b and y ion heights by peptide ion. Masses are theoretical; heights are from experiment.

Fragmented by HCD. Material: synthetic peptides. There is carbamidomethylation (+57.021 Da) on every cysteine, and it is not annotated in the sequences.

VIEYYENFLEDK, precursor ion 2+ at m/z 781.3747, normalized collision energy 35
  pk 147.1128 0.562 <y1>
  pk 213.1598 1.000 <b2>
  pk 262.1397 0.141 <y2>
  pk 342.2024 0.355 <b3>
  pk 383.1925 0.114 <y6²⁺>
  pk 391.1823 0.142 <y3>
  pk 504.2664 0.284 <y4>
  pk 651.3348 0.184 <y5>
  pk 765.3777 0.270 <y6>
  pk 894.4203 0.325 <y7>
  pk 1057.4836 0.242 <y8>
  pk 1220.5470 0.191 <y9>
  pk 1349.5896 0.228 <y10>

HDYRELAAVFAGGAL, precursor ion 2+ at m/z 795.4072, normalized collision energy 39
  pk 132.1019 0.163 <y1>
  pk 203.1390 0.118 <y2>
  pk 253.0931 0.144 <b2>
  pk 260.1605 0.015 <y3>
  pk 317.1819 0.020 <y4>
  pk 388.2191 0.009 <y5>
  pk 416.1565 0.021 <b3>
  pk 443.2143 0.420 <b7²⁺>
  pk 478.7329 1.000 <b8²⁺>
  pk 528.2671 0.387 <b9²⁺>
  pk 572.2576 0.029 <b4>
  pk 601.8013 0.104 <b10²⁺>
  pk 637.3198 0.036 <b11²⁺>
  pk 665.8306 0.021 <b12²⁺>
  pk 701.3002 0.031 <b5>
  pk 814.3842 0.041 <b6>
  pk 885.4213 0.158 <b7>
  pk 956.4584 0.567 <b8>
  pk 1055.5269 0.352 <b9>
  pk 1202.5953 0.062 <b10>
  pk 1330.6538 0.013 <b12>
  pk 1337.7212 0.023 <y13>
  pk 1387.6753 0.019 <b13>
  pk 1452.7482 0.017 <y14>

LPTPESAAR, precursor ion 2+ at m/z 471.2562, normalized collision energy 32
  pk 175.1190 0.033 <y1>
  pk 211.1441 0.154 <b2>
  pk 246.1561 0.007 <y2>
  pk 312.1918 0.072 <b3>
  pk 315.6639 0.474 <y6²⁺>
  pk 317.1932 0.015 <y3>
  pk 366.1878 0.078 <y7²⁺>
  pk 404.2252 0.129 <y4>
  pk 414.7141 0.151 <y8²⁺>
  pk 533.2678 0.094 <y5>
  pk 630.3206 1.000 <y6>
  pk 731.3682 0.292 <y7>
  pk 828.4210 0.136 <y8>

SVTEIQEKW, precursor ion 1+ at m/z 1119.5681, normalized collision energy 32
  pk 187.1077 0.249 <b2>
  pk 288.1554 0.251 <b3>
  pk 333.1921 0.347 <y2>
  pk 417.1980 1.000 <b4>
  pk 462.2347 0.126 <y3>
  pk 530.2820 0.298 <b5>
  pk 590.2933 0.283 <y4>
  pk 658.3406 0.120 <b6>
  pk 703.3774 0.132 <y5>
  pk 787.3832 0.127 <b7>
  pk 832.4199 0.052 <y6>
  pk 933.4677 0.152 <y7>

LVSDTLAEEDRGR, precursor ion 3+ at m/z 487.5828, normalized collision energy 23
  pk 194.6244 0.001 <y3²⁺>
  pk 213.1598 0.099 <b2>
  pk 252.1379 0.001 <y4²⁺>
  pk 300.1918 0.004 <b3>
  pk 316.6592 0.001 <y5²⁺>
  pk 381.1805 0.001 <y6²⁺>
  pk 388.2415 0.009 <y3>
  pk 416.6990 0.007 <y7²⁺>
  pk 473.2411 0.008 <y8²⁺>
  pk 523.7649 0.034 <y9²⁺>
  pk 581.2784 0.035 <y10²⁺>
  pk 624.7944 1.000 <y11²⁺>
  pk 674.3286 0.100 <y12²⁺>

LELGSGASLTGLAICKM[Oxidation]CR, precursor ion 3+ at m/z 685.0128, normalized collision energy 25
  pk 175.1190 0.011 <y1>
  pk 243.1339 0.788 <b2>
  pk 356.2180 0.084 <b3>
  pk 413.2395 0.026 <b4>
  pk 482.1850 0.011 <y3>
  pk 500.2715 0.023 <b5>
  pk 534.2615 0.008 <y8²⁺>
  pk 557.2930 0.011 <b6>
  pk 562.7723 0.019 <y9²⁺>
  pk 610.2800 0.014 <y4>
  pk 613.2961 0.058 <y10²⁺>
  pk 628.3301 0.024 <b7>
  pk 669.8382 0.051 <y11²⁺>
  pk 713.3542 0.161 <y12²⁺>
  pk 748.8727 0.077 <y13²⁺>
  pk 770.3106 0.033 <y5>
  pk 777.3835 0.244 <y14²⁺>
  pk 820.8995 0.209 <y15²⁺>
  pk 849.4102 0.839 <y16²⁺>
  pk 883.3947 0.032 <y6>
  pk 905.9523 1.000 <y17²⁺>
  pk 954.4318 0.034 <y7>
  pk 970.4736 0.130 <y18²⁺>
  pk 1067.5159 0.011 <y8>
  pk 1124.5374 0.020 <y9>
  pk 1225.5850 0.019 <y10>

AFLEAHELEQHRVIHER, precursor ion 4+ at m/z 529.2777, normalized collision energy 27
  pk 175.1190 0.030 <y1>
  pk 219.1128 0.091 <b2>
  pk 520.7560 0.008 <b9²⁺>
  pk 528.2781 0.082 <y12³⁺>
  pk 537.7994 0.024 <y8²⁺>
  pk 551.9571 0.169 <y13³⁺>
  pk 594.9713 0.164 <y14³⁺>
  pk 602.3207 0.021 <y9²⁺>
  pk 632.6660 1.000 <y15³⁺>
  pk 658.8627 0.047 <y10²⁺>
  pk 681.6888 0.193 <y16³⁺>
  pk 723.3840 0.073 <y11²⁺>
  pk 791.9135 0.030 <y12²⁺>
  pk 827.4321 0.040 <y13²⁺>
  pk 891.9534 0.010 <y14²⁺>